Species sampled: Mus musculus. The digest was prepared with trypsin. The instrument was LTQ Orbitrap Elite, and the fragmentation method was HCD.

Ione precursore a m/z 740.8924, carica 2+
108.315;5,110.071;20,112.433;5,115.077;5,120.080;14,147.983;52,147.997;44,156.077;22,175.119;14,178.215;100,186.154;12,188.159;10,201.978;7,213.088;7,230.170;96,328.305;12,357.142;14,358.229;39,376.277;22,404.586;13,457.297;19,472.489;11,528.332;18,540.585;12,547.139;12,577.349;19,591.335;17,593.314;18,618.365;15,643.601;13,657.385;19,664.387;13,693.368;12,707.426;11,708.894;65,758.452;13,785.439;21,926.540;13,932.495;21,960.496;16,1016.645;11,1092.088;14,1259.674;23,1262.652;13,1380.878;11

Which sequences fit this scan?
(tmt)-QVAEQFLNM(ox)R (99%)

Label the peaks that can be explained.
175.119 y1; 358.229 b1; 457.297 b2; 528.332 b3; 657.385 b4; 785.439 b5; 932.495 b6; 960.496 y8-CH4SO; 708.894 prec-CH4SO^2; 120.080 Imm-F; 230.170 cleaved tag

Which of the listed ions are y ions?
y1.